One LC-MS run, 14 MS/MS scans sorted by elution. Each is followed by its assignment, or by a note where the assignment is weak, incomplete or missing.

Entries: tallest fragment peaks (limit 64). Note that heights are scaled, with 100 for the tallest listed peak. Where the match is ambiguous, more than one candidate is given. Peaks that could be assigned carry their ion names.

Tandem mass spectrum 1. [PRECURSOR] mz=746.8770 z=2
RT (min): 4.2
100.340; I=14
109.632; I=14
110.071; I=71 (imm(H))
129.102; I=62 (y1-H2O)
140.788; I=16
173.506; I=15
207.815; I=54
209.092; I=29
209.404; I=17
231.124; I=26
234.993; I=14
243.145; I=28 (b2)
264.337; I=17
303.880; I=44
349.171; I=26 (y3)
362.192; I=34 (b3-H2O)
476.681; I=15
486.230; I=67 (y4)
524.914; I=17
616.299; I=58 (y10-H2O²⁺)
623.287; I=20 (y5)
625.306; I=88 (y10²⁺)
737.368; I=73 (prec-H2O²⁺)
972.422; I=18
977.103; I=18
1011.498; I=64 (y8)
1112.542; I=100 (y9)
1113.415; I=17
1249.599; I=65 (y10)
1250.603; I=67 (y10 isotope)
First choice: NKHTFLQHHSDK isolated at M+1
Estimated probability: 99%

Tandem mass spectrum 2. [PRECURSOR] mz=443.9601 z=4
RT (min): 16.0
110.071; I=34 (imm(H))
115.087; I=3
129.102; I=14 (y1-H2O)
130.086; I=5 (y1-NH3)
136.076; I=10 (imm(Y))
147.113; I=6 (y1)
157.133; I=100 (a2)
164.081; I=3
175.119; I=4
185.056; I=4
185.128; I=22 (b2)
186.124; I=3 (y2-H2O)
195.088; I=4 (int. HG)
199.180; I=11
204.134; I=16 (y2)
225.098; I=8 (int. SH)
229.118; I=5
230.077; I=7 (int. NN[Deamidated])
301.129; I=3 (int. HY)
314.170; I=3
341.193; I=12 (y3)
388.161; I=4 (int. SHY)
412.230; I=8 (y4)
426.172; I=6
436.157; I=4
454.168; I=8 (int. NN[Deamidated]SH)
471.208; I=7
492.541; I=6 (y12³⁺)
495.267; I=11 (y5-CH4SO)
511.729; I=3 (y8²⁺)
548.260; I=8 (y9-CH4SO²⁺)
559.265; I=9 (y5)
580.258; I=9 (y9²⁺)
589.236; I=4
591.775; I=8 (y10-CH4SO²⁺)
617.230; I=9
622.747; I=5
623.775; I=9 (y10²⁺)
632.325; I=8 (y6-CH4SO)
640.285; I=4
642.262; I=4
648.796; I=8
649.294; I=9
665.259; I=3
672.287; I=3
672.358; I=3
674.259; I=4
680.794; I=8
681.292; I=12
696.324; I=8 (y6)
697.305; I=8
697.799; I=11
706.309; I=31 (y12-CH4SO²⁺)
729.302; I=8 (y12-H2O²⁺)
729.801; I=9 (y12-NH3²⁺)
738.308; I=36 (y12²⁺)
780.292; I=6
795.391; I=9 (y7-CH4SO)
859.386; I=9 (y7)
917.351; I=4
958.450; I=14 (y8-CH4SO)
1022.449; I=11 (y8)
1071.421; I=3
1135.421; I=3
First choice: ALLNN[Deamidated]SHYYHM[Oxidation]AHGK
Estimated probability: 50%
Could also be: ALLN[Deamidated]NSHYYHM[Oxidation]AHGK [50%]
The site of the modification is ambiguous.

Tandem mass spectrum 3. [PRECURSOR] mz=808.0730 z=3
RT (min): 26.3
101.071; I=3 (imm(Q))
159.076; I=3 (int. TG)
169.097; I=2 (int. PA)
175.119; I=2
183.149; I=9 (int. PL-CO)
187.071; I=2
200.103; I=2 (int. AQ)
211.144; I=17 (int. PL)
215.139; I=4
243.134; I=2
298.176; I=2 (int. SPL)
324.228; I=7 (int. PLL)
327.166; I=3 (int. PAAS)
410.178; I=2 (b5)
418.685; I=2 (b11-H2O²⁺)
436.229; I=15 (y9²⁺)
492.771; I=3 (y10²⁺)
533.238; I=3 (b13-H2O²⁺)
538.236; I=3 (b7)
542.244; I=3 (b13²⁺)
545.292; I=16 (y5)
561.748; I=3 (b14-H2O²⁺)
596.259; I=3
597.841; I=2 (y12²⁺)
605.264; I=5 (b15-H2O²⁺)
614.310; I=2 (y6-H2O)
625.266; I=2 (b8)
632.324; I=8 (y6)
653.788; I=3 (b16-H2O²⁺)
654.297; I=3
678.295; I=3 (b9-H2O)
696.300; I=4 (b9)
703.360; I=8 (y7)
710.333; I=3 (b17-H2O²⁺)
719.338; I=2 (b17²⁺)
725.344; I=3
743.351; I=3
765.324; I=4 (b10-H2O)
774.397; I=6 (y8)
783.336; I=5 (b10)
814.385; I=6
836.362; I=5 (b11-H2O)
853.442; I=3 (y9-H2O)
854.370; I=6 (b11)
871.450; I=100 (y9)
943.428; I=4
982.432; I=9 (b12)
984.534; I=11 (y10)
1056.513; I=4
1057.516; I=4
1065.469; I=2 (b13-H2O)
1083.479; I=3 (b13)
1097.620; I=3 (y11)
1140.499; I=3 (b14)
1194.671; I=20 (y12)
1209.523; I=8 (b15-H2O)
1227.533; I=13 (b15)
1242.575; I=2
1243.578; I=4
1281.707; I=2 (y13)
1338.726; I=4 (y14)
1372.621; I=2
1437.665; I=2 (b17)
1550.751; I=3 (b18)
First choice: GGGHTGASASAQTGSPLLPAASPETAK isolated at M+1
Estimated probability: 99%

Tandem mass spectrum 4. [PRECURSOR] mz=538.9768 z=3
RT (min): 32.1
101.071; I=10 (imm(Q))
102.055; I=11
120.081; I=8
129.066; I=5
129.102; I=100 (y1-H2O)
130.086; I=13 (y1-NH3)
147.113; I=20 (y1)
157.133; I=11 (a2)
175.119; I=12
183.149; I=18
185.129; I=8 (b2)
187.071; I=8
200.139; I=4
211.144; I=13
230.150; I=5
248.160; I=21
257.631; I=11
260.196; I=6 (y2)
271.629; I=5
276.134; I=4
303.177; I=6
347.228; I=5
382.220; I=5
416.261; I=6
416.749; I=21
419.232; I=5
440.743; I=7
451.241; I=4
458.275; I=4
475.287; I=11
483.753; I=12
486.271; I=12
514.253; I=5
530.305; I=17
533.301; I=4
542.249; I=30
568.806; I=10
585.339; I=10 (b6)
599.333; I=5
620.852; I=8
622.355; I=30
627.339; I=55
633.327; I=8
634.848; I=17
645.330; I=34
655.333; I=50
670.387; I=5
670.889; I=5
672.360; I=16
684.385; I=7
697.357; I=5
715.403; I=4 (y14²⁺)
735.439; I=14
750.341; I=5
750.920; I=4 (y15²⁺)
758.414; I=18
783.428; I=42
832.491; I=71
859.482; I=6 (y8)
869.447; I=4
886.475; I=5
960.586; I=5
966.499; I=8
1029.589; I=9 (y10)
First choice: IAGTNKGITALQADIK isolated at M+1
Estimated probability: 55%

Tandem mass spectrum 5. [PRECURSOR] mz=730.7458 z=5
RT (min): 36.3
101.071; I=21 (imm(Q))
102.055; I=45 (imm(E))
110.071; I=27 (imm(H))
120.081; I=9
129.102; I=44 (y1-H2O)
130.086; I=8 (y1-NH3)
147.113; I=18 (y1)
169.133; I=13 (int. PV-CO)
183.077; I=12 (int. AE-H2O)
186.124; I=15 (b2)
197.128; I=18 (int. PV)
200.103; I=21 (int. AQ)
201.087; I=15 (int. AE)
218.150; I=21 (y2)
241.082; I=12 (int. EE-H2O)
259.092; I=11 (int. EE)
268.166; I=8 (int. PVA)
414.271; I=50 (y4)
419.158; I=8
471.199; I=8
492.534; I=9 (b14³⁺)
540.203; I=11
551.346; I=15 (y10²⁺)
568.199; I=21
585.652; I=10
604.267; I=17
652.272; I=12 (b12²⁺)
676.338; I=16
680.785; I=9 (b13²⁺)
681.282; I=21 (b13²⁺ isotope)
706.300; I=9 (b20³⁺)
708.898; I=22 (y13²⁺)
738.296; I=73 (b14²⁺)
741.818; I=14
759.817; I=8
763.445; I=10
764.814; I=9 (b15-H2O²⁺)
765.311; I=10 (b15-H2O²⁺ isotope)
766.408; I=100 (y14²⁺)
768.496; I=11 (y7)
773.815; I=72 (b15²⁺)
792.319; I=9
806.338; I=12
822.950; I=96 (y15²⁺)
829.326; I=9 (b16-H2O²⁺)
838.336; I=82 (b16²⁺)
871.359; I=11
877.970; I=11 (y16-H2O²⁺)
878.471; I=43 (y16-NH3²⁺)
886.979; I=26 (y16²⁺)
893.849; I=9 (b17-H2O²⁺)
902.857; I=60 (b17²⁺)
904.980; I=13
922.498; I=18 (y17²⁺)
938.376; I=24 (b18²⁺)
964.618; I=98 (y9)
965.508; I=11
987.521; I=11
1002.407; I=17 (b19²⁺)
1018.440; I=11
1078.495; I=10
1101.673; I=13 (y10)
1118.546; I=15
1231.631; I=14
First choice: GKLEGADHSC[Carbamidomethyl]TM[Oxidation]GDAEEAQIDDEAHPVLLQPVAK isolated at M+2
Estimated probability: 95%

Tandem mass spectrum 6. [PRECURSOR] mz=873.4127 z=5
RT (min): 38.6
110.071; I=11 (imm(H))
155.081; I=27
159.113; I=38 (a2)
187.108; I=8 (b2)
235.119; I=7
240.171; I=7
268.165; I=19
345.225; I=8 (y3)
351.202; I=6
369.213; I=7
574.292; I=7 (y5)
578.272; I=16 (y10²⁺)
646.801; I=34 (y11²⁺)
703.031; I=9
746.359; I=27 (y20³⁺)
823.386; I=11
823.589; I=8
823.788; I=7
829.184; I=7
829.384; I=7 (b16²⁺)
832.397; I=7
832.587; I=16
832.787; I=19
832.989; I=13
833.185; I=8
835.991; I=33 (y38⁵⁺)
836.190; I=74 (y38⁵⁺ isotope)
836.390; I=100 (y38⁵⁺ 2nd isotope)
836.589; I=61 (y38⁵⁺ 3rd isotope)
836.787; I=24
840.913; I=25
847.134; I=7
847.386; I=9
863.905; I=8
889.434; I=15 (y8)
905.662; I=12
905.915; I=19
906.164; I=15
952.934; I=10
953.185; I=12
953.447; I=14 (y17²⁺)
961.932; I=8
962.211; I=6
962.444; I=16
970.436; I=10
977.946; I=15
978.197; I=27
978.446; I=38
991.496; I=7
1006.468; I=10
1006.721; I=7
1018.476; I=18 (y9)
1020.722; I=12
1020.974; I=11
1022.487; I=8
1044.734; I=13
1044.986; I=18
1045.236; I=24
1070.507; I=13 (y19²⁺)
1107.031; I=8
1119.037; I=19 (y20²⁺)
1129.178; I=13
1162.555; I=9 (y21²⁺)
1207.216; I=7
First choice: SVP[Oxidation]GITSTPHPMDHPSAFYSPPHNGLLTDHHESLDNDVAR isolated at M+1
Estimated probability: 40%
Could also be: SVPGITSTPHPM[Oxidation]DHPSAFYSPPHNGLLTDHHESLDNDVAR isolated at M+1 [40%]
The site of the modification is ambiguous.

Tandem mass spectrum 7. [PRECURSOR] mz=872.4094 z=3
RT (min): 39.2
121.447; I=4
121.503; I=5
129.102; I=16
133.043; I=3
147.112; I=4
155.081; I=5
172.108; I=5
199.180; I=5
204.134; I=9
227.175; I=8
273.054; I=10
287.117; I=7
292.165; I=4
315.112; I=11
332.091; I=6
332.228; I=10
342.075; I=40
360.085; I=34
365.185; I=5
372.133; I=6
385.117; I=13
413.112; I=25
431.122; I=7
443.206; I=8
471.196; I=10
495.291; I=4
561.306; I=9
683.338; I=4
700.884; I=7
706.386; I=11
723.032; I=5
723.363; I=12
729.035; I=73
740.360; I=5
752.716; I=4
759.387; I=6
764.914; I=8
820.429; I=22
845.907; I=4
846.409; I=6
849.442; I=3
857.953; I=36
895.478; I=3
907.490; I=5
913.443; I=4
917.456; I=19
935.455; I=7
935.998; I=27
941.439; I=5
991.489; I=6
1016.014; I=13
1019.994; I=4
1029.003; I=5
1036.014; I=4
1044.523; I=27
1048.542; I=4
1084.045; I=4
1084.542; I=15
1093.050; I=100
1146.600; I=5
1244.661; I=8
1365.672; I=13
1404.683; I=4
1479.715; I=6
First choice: no confident match

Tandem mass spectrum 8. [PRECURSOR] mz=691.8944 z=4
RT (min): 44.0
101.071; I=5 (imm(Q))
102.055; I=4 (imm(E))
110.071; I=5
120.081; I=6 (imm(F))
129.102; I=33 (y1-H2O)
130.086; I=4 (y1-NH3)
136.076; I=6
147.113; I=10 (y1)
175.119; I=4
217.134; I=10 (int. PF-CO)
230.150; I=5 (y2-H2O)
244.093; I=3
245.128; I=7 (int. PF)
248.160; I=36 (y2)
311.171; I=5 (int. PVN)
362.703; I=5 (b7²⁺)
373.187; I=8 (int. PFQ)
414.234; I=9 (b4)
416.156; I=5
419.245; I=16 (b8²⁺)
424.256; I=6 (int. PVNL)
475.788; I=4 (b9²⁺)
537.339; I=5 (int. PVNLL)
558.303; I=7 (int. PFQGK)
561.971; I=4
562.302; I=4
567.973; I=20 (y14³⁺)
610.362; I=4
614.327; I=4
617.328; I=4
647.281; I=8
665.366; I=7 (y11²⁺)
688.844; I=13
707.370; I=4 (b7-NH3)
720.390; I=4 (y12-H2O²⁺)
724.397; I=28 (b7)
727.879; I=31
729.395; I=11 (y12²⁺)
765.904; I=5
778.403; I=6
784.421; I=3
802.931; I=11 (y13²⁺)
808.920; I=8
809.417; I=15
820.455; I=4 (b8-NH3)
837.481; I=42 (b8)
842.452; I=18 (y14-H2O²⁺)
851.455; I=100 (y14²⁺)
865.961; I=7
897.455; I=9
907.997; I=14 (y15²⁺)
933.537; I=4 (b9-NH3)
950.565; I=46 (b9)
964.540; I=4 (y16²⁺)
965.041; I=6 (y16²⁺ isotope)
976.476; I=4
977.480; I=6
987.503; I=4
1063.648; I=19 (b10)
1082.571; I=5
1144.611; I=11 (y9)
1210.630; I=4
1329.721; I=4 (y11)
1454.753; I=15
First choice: KVGEPVNLLIPFQGKPRPQVTW[Dioxidation]TK
Estimated probability: 75%

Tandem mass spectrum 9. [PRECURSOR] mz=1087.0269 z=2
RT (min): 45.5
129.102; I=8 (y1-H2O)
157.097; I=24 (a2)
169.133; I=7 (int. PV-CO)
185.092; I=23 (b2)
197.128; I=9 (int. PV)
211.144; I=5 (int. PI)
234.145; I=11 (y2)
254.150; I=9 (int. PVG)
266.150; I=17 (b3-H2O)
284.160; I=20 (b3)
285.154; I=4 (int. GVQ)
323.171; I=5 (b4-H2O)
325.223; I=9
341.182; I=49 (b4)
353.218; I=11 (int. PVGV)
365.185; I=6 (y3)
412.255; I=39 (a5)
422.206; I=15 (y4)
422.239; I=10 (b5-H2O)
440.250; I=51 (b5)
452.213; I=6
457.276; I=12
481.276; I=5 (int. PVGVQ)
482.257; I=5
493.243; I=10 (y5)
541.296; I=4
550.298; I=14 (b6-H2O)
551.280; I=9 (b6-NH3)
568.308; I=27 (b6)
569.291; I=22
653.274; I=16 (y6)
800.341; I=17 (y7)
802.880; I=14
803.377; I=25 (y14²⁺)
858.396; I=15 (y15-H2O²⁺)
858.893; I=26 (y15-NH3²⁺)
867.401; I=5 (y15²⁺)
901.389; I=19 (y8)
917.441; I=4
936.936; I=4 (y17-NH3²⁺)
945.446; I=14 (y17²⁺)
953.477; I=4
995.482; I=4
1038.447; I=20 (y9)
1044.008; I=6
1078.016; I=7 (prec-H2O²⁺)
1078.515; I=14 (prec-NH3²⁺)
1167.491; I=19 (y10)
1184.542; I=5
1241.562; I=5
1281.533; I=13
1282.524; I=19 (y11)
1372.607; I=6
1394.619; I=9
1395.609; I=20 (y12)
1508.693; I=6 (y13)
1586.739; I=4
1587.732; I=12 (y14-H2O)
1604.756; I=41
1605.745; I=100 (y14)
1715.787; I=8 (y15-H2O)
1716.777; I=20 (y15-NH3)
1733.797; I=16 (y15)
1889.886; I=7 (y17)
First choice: SPVGVQPILN[Deamidated]EHTFC[Carbamidomethyl]AGMSK
Estimated probability: 95%

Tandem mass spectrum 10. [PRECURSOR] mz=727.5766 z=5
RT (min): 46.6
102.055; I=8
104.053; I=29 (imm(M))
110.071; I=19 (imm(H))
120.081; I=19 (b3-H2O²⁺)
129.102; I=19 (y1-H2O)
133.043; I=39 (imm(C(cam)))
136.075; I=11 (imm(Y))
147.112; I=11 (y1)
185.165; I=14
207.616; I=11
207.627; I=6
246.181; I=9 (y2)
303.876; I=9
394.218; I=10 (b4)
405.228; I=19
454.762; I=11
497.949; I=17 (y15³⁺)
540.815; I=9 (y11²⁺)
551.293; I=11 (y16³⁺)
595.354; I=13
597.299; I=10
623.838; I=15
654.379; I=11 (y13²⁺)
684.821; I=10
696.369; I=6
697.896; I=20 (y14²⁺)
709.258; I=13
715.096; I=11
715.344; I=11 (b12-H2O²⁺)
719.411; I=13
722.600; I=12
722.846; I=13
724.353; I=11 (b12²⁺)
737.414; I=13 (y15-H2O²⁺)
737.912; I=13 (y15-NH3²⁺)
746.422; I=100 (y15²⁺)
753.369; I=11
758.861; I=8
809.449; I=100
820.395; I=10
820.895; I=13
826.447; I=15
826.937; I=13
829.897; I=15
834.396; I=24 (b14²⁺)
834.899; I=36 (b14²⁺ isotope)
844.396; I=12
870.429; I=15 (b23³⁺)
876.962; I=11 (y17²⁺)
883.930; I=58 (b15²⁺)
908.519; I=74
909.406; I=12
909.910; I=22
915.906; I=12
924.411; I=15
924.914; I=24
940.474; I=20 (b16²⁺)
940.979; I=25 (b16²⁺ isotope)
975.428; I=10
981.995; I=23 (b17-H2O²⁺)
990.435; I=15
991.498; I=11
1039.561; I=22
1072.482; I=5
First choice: KAGHPFMWNQHLGYVLTC[Carbamidomethyl]PSNLGTGLRGGVHVK isolated at M+2
Estimated probability: 90%

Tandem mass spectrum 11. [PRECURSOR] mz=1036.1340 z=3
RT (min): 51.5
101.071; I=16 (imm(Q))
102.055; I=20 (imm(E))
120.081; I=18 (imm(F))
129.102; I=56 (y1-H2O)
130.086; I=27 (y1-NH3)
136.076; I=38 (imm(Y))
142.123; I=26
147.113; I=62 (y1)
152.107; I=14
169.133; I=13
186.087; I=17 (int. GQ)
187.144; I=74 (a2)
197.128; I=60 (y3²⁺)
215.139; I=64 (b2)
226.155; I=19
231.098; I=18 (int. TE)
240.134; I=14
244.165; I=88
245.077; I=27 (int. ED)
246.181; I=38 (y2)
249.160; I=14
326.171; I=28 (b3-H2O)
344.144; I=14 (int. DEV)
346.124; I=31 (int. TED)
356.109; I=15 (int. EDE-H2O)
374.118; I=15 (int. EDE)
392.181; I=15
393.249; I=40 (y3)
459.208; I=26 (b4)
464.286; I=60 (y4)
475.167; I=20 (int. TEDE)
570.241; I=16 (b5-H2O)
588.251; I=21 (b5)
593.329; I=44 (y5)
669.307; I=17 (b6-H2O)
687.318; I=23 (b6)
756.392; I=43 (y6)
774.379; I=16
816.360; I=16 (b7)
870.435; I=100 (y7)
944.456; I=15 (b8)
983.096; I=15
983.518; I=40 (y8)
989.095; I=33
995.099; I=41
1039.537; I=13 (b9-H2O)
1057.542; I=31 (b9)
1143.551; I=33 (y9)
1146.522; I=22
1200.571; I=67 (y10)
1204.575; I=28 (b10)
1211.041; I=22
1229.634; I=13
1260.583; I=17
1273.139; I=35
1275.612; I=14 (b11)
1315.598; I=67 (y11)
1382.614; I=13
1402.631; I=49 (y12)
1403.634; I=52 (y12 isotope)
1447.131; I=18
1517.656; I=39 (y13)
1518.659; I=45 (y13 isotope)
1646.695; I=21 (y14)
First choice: LTEDEVEKLM[Oxidation]AGQEDSN[Deamidated]GC[Carbamidomethyl]INYEAFVK
Estimated probability: 99%

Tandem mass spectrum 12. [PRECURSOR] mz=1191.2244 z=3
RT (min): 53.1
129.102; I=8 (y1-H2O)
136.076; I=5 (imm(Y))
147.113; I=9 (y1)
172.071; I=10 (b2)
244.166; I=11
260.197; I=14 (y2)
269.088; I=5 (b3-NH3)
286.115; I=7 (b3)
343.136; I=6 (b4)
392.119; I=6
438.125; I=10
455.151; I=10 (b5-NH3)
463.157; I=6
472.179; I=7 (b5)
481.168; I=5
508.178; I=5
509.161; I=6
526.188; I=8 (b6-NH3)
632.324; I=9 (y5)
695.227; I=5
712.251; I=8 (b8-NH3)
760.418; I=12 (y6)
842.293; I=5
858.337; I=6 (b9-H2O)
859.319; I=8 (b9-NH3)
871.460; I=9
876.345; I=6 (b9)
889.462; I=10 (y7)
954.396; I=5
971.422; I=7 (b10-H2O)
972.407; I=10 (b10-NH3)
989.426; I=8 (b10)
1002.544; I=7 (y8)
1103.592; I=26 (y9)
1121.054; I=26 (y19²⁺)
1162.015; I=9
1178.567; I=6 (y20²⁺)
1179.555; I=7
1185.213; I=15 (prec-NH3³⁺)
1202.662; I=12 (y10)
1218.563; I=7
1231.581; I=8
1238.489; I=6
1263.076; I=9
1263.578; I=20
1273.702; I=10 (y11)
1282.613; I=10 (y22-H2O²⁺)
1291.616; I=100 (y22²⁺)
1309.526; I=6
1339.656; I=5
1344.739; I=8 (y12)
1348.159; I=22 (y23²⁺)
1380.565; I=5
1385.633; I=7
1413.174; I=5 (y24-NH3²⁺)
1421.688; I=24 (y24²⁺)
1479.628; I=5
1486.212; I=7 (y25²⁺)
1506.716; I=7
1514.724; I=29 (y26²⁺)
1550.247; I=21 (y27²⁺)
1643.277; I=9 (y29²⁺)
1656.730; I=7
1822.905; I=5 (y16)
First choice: NGNGEAGEFLPEDFRDGEYEAAVTLEKQEDLK isolated at M+1
Estimated probability: 99%

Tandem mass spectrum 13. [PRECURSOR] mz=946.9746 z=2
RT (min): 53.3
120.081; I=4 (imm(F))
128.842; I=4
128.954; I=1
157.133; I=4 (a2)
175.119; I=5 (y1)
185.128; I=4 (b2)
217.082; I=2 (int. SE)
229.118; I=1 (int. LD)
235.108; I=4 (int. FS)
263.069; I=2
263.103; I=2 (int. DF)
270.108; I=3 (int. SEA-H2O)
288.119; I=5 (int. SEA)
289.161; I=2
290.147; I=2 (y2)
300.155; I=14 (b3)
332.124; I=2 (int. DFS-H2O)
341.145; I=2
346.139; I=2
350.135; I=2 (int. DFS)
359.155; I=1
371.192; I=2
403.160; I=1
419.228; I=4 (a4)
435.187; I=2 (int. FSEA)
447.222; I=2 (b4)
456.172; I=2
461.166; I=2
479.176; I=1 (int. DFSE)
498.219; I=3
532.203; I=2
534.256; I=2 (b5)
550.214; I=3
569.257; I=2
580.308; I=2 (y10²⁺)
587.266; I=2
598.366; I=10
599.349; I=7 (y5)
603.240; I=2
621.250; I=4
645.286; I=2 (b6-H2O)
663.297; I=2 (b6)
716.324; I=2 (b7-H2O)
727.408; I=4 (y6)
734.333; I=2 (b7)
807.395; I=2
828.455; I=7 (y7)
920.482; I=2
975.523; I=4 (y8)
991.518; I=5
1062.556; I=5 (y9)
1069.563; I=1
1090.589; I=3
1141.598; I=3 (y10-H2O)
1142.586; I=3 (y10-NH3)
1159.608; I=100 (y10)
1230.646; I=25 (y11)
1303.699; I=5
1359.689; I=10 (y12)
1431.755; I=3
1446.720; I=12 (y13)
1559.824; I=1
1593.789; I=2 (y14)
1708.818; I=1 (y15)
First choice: ALDFSEAPSFTQPLVN[Deamidated]R
Estimated probability: 55%
Could also be: ALDFSEAPSFTQ[Deamidated]PLVNR [40%]
The site of the modification is ambiguous.

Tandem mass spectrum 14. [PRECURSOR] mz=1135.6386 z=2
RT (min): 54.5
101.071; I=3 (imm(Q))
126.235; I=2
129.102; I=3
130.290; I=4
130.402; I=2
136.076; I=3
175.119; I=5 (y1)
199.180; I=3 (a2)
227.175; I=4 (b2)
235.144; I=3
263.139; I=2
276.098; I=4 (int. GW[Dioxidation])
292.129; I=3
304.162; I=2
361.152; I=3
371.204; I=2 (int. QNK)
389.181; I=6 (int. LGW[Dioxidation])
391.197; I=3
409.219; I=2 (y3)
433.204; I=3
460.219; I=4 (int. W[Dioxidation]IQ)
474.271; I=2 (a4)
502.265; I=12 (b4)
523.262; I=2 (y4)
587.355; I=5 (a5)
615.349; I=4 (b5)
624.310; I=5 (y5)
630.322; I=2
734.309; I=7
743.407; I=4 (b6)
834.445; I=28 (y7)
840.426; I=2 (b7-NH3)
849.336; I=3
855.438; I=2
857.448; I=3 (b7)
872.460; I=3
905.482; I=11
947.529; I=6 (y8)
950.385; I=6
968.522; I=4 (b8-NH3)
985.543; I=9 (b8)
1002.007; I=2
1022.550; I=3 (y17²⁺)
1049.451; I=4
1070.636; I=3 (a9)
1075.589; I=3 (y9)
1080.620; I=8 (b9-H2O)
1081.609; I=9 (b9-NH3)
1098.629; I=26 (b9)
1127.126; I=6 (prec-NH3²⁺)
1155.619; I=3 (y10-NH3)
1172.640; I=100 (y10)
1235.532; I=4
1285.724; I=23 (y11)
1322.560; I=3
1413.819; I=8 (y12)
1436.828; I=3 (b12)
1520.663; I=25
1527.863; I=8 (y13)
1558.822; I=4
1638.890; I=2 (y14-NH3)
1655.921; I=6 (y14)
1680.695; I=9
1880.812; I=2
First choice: LLGW[Dioxidation]IQNKLPQLPITNFSR
Estimated probability: 90%

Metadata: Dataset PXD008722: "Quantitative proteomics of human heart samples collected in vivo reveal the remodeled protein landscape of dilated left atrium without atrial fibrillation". This sample is of Homo sapiens origin. Deep label-free proteomics of cardiac biopsies taken during mitral valve surgery from patients with mitral valve regurgitation and dilated left atrium but no atrial fibrillation, comparing right atrium, left atrium and left ventricle. These runs cover only right atrial biopsies from three individuals, each pre-fractionated into 12 high-pH fractions. Experimental condition: material: right atrium biopsy; clinical group: mitral valve regurgitation; fraction: 8. Peptides were produced with trypsin as the protease. Instrument = Q Exactive; fragmentation = HCD.